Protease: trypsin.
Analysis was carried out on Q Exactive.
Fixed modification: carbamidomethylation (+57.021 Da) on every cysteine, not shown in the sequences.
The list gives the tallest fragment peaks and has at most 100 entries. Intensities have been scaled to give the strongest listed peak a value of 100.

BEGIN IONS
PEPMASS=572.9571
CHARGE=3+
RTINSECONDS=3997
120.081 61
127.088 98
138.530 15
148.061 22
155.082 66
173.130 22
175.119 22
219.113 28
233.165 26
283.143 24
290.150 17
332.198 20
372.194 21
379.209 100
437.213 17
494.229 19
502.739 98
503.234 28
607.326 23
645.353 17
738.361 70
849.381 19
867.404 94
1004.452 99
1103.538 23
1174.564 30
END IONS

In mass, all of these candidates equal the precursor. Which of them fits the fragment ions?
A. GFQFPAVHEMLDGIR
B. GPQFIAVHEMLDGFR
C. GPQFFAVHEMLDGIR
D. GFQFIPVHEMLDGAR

Answer: B
Matches (b and y ions) = 1 for A, 12 for B, 3 for C and 1 for D.

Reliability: 0.99
Matched peaks: {"y(3)": 379.209, "y(8)": 1004.452, "a(2)": 127.088, "y(8)^2": 502.739, "y(7)": 867.404, "y(6)": 738.361, "b(2)": 155.082, "F immonium": 120.081, "y(10)": 1174.564, "b(3)": 283.143, "y(9)": 1103.538, "y(5)": 607.326, "y(1)": 175.119, "FIA internal": 332.198, "y(4)": 494.229, "y(7)-H2O": 849.381, "AVHE internal": 437.213}